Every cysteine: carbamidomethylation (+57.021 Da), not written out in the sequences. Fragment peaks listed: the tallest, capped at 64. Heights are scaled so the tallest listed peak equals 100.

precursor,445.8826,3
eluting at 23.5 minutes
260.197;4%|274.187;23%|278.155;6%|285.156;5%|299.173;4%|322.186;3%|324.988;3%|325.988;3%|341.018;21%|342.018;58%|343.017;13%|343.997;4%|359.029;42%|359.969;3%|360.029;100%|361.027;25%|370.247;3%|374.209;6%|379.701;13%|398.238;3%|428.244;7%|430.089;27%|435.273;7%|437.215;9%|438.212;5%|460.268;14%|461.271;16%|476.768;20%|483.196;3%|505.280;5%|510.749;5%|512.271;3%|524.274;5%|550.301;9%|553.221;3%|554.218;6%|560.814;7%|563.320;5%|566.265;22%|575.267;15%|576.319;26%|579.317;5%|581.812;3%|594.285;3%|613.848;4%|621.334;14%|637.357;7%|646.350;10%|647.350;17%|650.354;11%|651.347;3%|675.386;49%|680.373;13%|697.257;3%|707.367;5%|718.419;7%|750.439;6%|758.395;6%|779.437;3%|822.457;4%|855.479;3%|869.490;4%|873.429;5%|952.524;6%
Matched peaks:
| m/z | ion |
|---|---|
| 322.19 | y2 +FR |
| 435.27 | y3 +I |
| 550.30 | y4 +D |
| 621.33 | y5 +A |
| 758.40 | y6 +H |
| 379.70 | y6^2 |
| 873.43 | y7 +D |
| 437.22 | y7^2 |
| 510.75 | y8^2 +F |
| 575.27 | y9^2 +E |
| 566.27 | y9-H2O^2 |
Putative peptide: SVEFDHADIFR (confidence 0.90)
Modified residues: none
Elemental formula: C60H86N16O19
Theoretical neutral mass: 1334.6255 Da
Intensity explained: 15%
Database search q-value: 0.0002
Protein match: UDP-N-acetylmuramate:L-alanyl-gamma-D-glutamyl-meso-diaminopimelate ligase (mpl, Q1DB17)
Protein positions: 187-197
Measured neutral mass: 1334.626 Da
Residues the ladder does not order: S1-V2, F10-R11

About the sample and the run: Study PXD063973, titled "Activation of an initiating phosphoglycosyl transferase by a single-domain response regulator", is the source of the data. The sample was obtained from Myxococcus xanthus DK 1622. Experimental condition: strain: DK1622 background; material: cells. Protease for the digest: trypsin. Instrument: Orbitrap Exploris 480, HCD.